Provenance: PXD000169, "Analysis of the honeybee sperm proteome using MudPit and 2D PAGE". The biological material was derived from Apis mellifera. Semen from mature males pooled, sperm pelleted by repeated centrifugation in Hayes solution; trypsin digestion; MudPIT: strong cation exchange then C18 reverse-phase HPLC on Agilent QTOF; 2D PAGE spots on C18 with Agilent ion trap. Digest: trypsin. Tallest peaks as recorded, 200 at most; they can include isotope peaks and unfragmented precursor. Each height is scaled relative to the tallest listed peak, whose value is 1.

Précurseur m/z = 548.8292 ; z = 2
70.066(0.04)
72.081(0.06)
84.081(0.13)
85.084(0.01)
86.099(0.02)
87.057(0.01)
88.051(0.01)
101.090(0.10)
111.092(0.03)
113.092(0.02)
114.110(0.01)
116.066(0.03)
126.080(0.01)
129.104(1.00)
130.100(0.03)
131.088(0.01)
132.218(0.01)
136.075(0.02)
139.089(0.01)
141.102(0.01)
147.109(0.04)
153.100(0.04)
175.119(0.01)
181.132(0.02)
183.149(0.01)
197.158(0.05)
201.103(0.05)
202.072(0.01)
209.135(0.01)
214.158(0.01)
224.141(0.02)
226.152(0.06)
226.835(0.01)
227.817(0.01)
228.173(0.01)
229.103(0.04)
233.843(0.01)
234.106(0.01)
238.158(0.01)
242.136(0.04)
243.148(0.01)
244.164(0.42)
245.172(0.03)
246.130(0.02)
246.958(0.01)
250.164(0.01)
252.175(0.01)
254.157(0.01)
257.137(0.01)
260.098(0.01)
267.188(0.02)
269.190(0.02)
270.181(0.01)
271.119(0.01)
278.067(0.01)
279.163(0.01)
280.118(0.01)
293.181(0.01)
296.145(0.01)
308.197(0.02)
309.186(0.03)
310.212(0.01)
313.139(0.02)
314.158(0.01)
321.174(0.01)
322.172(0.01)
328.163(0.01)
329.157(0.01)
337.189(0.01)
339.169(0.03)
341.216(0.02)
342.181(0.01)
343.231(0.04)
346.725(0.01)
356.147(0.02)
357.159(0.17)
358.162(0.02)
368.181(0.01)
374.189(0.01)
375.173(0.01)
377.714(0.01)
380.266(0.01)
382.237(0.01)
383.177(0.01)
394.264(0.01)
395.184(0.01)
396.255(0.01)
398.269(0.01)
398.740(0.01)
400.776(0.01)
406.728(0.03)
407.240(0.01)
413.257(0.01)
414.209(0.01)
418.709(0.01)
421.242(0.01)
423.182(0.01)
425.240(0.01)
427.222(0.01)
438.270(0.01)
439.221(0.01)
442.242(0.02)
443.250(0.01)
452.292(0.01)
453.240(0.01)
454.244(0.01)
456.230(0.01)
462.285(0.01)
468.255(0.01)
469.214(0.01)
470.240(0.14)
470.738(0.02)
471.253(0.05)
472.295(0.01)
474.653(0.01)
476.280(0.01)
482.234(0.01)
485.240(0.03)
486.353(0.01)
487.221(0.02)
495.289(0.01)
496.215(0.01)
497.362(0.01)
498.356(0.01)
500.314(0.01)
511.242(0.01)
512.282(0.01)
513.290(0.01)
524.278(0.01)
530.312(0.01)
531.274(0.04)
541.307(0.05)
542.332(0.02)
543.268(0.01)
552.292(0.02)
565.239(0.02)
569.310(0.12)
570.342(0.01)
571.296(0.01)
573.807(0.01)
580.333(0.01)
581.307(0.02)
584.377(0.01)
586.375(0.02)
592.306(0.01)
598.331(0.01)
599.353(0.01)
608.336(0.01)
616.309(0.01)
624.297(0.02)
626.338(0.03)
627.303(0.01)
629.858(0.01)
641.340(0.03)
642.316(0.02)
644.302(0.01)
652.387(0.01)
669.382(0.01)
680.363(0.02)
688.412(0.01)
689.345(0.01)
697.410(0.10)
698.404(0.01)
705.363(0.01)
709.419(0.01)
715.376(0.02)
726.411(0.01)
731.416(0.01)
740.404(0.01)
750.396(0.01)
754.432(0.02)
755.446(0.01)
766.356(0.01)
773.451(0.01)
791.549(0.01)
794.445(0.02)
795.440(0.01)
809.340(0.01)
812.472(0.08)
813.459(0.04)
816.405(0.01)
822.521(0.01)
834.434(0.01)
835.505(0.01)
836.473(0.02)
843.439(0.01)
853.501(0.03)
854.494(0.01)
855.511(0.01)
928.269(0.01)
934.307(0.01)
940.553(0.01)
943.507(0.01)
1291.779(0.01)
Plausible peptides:
* GVKPMQLVPK (prob. 99%)
Elemental formula: C50H89N13O12S
Monoisotopic mass: 1095.6474 Da
Matched intensity: 58%
Bonds covered: 8 of 9
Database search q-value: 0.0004
Source protein: Uncharacterized protein LOC410520 (LOC410520, A0A7M7R6S7)
Residues: 424-433
Organism: Apis mellifera
Termini: one end was not made by the enzyme
Fragment assignments: 147.11 y1, 244.16 y2, 343.23 y3, 584.38 y5, 812.47 y7, 406.73 y7^2, 940.55 y8, 382.24 b4, 257.14 b5^2, 641.34 b6, 321.17 b6^2, 754.43 b7, 377.71 b7^2, 853.50 b8, 226.15 y2-H2O, 698.40 y6-NH3, 462.29 y8-NH3^2, 139.09 b2-H2O, 267.19 b3-H2O, 495.29 b5-H2O, 624.30 b6-NH3, 835.51 b8-H2O, 836.47 b8-NH3, 129.10 a2, 201.10 internal PM-CO, 228.17 internal VK, 229.10 internal PM, 310.21 internal LVP, 341.22 internal QLV, 357.16 internal PMQ, 438.27 internal QLVP, 470.24 internal PMQL, 569.31 internal PMQLV, 70.07 imm(P), 72.08 imm(V), 84.08 imm(K-NH3), 85.08 imm(K-NH3) iso1, 245.17 y2 iso1, 358.16 internal PMQ iso1, 755.45 b7 iso1, 854.49 b8 iso1